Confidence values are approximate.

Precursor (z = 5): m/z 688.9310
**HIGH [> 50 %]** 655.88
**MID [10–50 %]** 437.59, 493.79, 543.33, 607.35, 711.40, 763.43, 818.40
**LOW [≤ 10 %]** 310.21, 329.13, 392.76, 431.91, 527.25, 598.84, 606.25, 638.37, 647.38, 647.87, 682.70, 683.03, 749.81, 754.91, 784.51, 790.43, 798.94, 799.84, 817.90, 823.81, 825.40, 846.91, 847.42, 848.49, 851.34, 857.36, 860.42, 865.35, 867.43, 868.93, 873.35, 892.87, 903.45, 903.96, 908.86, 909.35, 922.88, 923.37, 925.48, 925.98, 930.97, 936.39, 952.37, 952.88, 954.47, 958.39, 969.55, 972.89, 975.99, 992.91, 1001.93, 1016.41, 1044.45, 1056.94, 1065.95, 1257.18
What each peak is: 329.13 -> b(3)-H2O+; 392.76 -> y(7)++; 437.59 -> y(12)+++; 493.79 -> y(9)++; 527.25 -> int(PQVSD); 543.33 -> y(10)++; 598.84 -> y(11)-NH3++; 607.35 -> y(11)++; 647.38 -> y(12)-NH3++; 655.88 -> y(12)++; 711.40 -> y(13)-NH3++; 754.91 -> y(14)-NH3++; 763.43 -> y(14)++; 784.51 -> y(7)+; 790.43 -> y(15)-NH3++; 798.94 -> y(15)++; 873.35 -> b(15)++; 922.88 -> b(16)++; 958.39 -> b(17)++; 969.55 -> y(18)++; 992.91 -> b(18)-H2O++; 1056.94 -> b(19)-H2O++; 1065.95 -> b(19)++
Top hit: VSC[Carbamidomethyl]ADC[Carbamidomethyl]PTPYAKDLEVASQPQVSDVLAVARR, carrying a calcium ion in place of two protons (+37.947 Da) at an undetermined site, about even, 40%; alternatively something unlisted, about even, 60%
Neutral mass: 3439.619 Da

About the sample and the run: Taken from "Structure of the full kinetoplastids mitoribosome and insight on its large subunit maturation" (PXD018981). Species listed for the study: Leishmania tarentolae and Trypanosoma cruzi cruzi. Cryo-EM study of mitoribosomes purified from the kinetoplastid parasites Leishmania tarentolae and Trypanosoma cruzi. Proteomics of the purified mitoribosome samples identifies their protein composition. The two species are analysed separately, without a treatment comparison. For digestion, trypsin was used. The measurements were made on Q Exactive.